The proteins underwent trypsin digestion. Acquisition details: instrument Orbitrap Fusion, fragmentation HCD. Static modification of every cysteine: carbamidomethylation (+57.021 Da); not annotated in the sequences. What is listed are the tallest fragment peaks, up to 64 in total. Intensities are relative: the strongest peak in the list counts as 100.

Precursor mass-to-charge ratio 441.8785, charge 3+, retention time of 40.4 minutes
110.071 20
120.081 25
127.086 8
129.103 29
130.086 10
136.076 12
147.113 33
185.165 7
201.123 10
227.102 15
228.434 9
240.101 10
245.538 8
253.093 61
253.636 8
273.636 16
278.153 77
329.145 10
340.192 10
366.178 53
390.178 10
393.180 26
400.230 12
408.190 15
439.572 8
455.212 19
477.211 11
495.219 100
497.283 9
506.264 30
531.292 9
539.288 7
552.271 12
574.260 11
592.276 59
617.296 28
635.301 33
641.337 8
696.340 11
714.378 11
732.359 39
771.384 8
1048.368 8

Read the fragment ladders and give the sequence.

With m/z 441.8785 and charge 3+, the precursor has a neutral mass of 1322.614 Da.

The y ladder begins at 19.018 (water plus a proton) and is read from the C-terminus:
y1 147.113: +128.095 = K
y2 278.153: +131.040 = M
y3 393.180: +115.027 = D
y4 506.264: +113.084 = L/I
y5 635.301: +129.037 = E
y6 732.359: +97.058 = P
Remainder from the last y ion to MH+: 591.26 = a stretch that the mass alone does not identify

Reading from the N-terminal end, the b series starts at a proton (1.007):
b2 253.093: +252.086 = a gap that may be D + H (this step gives no order)
b3 366.178: +113.085 = L/I
b4 495.219: +129.041 = E
b5 592.276: +97.057 = P

Reading, N- to C-terminus: <252.086>LEPPELDMK (unresolved stretches are given as masses). L stands for leucine or isoleucine, which have the same mass.

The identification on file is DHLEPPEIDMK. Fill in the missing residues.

252.086 Da is DH, whose residues add up to 252.086.
Total: 1322.618 Da calculated, 1322.614 Da from the precursor.

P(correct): 99%
Identified fragments: y1 147.113 | y2 278.153 | y3 393.180 | y4 506.264 | y4++ 253.636 | y5 635.301 | y6 732.359 | b2 253.093 | b3 366.178 | b4 495.219 | b5 592.276 | y1-H2O 129.103 | y1-NH3 130.086 | y5-H2O 617.296 | b4-H2O 477.211 | b5-H2O 574.260 | internal EP 227.102 | internal PEID 455.212 | imm. H 110.071